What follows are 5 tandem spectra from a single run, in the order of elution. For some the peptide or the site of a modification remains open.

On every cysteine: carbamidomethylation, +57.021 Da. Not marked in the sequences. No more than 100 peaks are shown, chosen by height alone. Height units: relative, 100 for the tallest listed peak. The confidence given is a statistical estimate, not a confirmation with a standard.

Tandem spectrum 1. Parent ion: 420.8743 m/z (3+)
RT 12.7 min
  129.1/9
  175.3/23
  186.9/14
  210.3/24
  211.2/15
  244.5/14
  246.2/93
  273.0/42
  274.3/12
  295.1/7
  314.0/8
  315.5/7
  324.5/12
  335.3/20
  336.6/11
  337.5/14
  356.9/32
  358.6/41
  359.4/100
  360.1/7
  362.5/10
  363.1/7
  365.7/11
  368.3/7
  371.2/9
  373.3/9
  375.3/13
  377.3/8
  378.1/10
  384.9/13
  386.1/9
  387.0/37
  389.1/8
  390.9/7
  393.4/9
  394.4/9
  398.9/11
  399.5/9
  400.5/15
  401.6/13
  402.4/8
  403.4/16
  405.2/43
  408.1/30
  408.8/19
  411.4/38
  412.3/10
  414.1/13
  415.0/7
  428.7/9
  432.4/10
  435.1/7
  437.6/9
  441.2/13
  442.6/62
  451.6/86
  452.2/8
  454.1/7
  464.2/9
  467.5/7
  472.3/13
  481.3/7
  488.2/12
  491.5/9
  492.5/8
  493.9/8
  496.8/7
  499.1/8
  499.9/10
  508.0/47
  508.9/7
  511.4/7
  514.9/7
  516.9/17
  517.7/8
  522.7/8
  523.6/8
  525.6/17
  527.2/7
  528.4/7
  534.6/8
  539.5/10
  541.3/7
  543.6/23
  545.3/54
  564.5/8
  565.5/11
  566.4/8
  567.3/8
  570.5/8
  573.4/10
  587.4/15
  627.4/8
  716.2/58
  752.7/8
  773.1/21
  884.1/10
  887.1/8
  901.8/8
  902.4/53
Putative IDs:
- KVEDS(fo)EGEIAR [highly likely]
Matched intensity: 38%; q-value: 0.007; Precursor neutral mass: 1259.601 Da
Interpreted peaks:
359.4	y3
246.2	y2
451.6	b8^2
716.2	b6
545.3	y5
902.4	b8
273.0	y5^2
358.6	b6^2
387.0	b7^2
210.3	b2-18
175.3	y1
587.4	b5
472.3	b4
488.2	y4

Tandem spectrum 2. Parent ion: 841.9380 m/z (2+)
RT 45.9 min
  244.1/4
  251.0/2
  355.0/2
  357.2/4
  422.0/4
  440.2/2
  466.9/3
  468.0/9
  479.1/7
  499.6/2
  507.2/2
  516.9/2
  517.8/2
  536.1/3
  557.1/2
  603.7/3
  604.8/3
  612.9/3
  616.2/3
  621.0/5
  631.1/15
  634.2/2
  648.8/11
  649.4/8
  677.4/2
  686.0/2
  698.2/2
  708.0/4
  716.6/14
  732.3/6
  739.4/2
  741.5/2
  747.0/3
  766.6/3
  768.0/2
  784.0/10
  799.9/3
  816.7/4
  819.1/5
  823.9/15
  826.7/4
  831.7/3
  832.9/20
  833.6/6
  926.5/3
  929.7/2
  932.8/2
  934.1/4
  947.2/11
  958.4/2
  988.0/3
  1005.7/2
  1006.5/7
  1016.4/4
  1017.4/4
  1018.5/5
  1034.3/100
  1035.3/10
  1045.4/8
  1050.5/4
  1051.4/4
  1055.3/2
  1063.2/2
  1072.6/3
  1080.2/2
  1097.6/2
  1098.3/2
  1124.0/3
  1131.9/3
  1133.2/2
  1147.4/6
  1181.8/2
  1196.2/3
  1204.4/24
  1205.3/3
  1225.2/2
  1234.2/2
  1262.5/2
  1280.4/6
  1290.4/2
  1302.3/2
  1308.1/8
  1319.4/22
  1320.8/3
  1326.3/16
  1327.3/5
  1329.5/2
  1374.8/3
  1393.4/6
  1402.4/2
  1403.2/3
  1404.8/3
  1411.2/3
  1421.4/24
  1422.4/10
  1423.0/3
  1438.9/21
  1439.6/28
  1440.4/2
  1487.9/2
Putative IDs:
- YSLDGISNTFS(fo)IIPK [highly likely]
Matched intensity: 55%; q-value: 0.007; Precursor neutral mass: 1681.861 Da
Interpreted peaks:
1034.3	y9
1439.6	b13
1204.4	y11
1421.4	b13-18
1319.4	y12
832.9	prec-18^2
1326.3	b12
631.1	b6-18
716.6	y13^2
947.2	y8
1035.3	y9 iso1
1422.4	b13-18 iso1
479.1	b4
732.3	y6
1147.4	y10
1327.3	b12 iso1
1017.4	y9-17
1016.4	y9-18
357.2	y3
244.1	y2
536.1	b5
1205.3	y11 iso1
1196.2	b11-17
251.0	b2
1098.3	b10

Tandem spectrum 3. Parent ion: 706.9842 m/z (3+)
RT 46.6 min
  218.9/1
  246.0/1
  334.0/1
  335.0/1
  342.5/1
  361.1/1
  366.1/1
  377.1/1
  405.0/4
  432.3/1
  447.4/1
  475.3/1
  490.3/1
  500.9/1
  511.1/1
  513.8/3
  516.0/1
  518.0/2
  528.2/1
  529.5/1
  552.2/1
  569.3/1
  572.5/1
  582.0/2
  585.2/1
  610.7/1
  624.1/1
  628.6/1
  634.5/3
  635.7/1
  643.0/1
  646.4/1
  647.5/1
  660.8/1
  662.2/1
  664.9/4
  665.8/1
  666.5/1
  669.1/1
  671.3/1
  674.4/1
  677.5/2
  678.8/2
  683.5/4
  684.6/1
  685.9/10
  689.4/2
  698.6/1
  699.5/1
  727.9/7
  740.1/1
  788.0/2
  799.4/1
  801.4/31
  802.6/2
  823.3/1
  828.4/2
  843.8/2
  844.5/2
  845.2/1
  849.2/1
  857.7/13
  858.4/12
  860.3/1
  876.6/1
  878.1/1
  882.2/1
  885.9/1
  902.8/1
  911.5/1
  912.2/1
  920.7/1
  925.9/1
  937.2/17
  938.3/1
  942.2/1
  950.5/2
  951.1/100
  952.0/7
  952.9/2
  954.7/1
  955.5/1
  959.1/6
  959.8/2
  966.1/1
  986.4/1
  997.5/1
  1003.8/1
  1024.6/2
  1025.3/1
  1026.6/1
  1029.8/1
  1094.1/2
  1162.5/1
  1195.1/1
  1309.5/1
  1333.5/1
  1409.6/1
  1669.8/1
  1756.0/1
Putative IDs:
- AM(ox)WLFYEHPES(fo)DFFGAK [more likely than not]
Precursor neutral mass: 2117.931 Da
Interpreted peaks:
951.1	y15^2 or b15^2
801.4	y13^2
857.7	y14^2
727.9	y12^2
664.9	b5
683.5	y16^3
634.5	y15^3
1094.1	b8
665.8	b5 iso1

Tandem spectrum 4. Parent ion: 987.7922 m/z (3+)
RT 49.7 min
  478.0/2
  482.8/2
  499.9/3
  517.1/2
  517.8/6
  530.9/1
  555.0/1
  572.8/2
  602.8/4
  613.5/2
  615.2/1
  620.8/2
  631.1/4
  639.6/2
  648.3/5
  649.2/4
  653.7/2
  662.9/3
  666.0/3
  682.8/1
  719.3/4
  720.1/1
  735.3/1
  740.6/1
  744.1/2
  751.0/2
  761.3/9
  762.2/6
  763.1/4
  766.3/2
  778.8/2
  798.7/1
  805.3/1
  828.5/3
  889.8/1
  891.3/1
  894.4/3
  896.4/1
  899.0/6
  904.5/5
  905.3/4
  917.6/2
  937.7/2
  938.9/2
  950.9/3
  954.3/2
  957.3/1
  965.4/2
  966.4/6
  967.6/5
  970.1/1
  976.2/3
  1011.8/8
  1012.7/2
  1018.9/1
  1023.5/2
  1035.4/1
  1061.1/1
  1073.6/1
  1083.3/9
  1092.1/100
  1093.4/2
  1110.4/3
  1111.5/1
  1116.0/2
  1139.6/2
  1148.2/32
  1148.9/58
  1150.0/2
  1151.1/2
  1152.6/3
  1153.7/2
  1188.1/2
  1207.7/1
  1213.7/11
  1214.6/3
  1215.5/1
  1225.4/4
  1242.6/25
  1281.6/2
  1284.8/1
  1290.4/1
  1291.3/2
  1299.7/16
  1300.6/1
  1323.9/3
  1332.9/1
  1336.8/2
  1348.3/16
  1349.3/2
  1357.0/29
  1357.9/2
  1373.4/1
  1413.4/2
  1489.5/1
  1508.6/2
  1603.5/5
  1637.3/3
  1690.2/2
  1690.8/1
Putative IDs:
- TFDNGMICAS(fo)EQAAIVDSEIYDEVKK [highly likely]
Matched intensity: 57%; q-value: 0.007; Precursor neutral mass: 2960.355 Da
Interpreted peaks:
1092.1	y19^2
1148.9	y20^2
1357.0	y24^2
1242.6	y22^2
1348.3	y24-18^2
1299.7	y23^2
1213.7	y21^2
1083.3	y19-18^2 or y19-17^2
761.3	b7-18
648.3	b6-18
1225.4	y10
662.9	y11^2
1110.4	y9
894.4	y7
1508.6	y13
1111.5	y9 iso1

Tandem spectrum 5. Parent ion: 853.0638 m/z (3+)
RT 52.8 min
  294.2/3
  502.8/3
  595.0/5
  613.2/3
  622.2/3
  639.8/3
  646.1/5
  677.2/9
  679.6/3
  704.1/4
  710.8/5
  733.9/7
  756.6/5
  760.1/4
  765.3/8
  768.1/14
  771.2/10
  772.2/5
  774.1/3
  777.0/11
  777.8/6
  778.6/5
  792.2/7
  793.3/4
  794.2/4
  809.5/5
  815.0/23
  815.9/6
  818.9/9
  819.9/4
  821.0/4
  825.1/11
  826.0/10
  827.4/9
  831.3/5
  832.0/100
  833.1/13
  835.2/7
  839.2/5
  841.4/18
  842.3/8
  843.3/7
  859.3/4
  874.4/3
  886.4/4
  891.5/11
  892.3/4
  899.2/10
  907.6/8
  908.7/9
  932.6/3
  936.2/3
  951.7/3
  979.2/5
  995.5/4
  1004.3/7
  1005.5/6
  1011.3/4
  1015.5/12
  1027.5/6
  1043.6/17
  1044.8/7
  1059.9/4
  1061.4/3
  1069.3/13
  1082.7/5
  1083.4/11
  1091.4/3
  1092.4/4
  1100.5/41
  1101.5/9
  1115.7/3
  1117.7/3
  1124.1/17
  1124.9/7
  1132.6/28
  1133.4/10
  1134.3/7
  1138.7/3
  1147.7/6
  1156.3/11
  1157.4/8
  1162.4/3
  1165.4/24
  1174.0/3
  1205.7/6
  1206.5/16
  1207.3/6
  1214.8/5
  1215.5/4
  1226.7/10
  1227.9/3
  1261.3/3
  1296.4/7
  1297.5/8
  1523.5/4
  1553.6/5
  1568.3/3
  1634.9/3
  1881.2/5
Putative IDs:
- DLENGTLTEETAQEIVDHFVM(ox)K + a sodium ion in place of a proton (+21.982 Da) (site open) [highly likely]
Precursor neutral mass: 2556.170 Da
Interpreted peaks:
1100.5	y19^2
1132.6	b20^2
1165.4	y20^2
815.0	y21^3
1043.6	y18^2
768.1	b14-18^2
1156.3	y20-18^2 or y20-17^2
1083.4	b19^2
825.1	b15-18^2
777.0	y20^3 or b14^2
891.5	y7
899.2	y15-18^2 or y15-17^2
677.2	y5
827.4	b8-17
792.2	y6
1296.4	b12
1004.3	y8
1553.6	b14
793.3	y6 iso1
892.3	y7 iso1
294.2	y2

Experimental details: Taxon: Trichococcus patagoniensis. Cells lysed by French press; 40 µg protein run briefly on SDS gel, Coomassie stained, reduced and carbamidomethylated, cut into 4 slices, in-gel trypsin digestion; nanoLC–LTQ-Orbitrap XL MS/MS. The sample: strain: DSM 18806T; material: cells; treatment: growth at 30 °C; extract: French press lysate, in-gel tryptic digest; fraction: gel slice a. The proteins were cleaved with trypsin. Precursors were fragmented using CID. Fragment tolerance: 0.5 m/z.